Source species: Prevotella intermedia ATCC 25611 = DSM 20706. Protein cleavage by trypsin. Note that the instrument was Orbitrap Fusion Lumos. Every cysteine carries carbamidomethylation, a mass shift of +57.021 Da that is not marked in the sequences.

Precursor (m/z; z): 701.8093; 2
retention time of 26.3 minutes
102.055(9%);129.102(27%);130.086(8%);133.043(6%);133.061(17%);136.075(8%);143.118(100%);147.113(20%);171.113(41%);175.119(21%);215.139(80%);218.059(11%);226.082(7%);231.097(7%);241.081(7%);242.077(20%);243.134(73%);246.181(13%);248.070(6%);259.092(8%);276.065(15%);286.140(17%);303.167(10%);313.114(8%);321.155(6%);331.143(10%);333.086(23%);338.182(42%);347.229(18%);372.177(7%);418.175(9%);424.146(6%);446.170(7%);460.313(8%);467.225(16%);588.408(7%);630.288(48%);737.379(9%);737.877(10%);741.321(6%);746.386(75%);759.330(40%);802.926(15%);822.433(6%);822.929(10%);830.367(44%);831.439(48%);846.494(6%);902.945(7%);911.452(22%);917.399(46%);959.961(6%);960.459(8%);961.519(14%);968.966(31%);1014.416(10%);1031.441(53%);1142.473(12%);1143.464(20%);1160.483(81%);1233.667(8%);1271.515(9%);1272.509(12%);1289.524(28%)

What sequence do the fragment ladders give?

Precursor m/z 701.8093 at 2+ works out to 1401.604 Da neutral mass.

The y ions, taken from the C-terminus, build up from water plus a proton (19.018):
y1 175.119: +156.101 = R
y2 338.182: +163.063 = Y
y3 467.225: +129.043 = E
y4 630.288: +163.063 = Y
y5 759.330: +129.042 = E
y6 830.367: +71.037 = A
y7 917.399: +87.032 = S
y8 1031.441: +114.042 = N
y9 1160.483: +129.042 = E
y10 1289.524: +129.041 = E
MH+ - last y ion: 113.09 = L/I

b series, N-terminal end first, starting from the mass of a proton (1.007):
b2 243.134: +242.127 = a mass that would fit E + L/I, or K + N
b3 372.177: +129.043 = E

Peptide matched to the spectrum: IEENSAEYEYR, computed mass 1401.605 Da. The ladders do not distinguish L from I.

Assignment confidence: 99%
Explained peaks: imm E at 102.055, imm Y at 136.075, y1 at 175.119, a2 at 215.139, int. EE-28 at 231.097, int. EE-18 at 241.081, b2 at 243.134, int. EE at 259.092, y2-17 at 321.155, y2 at 338.182, b3 at 372.177, y3 at 467.225, y4 at 630.288, y5-18 at 741.321, y5 at 759.330, y6 at 830.367, y7 at 917.399, y8-17 at 1014.416, y8 at 1031.441, y9-18 at 1142.473, y9-17 at 1143.464, y9 at 1160.483, y10-18 at 1271.515, y10-17 at 1272.509, y10 at 1289.524